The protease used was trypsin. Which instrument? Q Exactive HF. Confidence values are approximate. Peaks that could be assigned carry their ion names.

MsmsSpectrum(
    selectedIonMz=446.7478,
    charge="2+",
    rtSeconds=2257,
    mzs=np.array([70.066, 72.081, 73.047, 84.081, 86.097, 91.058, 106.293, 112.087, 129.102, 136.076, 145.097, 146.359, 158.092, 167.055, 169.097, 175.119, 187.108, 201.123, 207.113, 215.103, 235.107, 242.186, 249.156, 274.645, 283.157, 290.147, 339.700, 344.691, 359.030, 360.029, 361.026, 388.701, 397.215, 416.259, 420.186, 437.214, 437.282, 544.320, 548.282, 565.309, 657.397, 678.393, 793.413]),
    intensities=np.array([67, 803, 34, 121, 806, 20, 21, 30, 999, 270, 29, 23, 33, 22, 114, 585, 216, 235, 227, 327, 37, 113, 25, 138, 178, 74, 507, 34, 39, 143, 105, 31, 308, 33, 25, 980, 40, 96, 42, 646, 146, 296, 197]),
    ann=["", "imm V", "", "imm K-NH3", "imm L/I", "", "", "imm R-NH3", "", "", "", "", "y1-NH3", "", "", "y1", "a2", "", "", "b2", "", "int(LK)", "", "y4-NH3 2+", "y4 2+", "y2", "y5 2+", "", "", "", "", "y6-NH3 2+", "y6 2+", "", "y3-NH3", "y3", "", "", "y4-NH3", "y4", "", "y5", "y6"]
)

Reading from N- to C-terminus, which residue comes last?
Arginine, R.

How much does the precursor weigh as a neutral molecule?
A neutral mass of 891.481 Da follows from (m/z − 1.00728) × 2.

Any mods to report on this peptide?
Modifications to report: none.

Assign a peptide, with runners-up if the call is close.
VDLKFDR
Certainty: firm

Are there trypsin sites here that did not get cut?
Cleavage was missed after K4, for a total of 1.

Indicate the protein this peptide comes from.
Sushi domain-containing protein (DPMN_104930, A0A9D4HCE4), residues 121 to 127; the same sequence is also encoded elsewhere (other genes: 2).

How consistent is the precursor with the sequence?
A theoretical m/z of 446.7480 puts the error at -0.4 ppm.

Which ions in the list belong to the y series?
y1, y2, y3, y4, y5 and y6.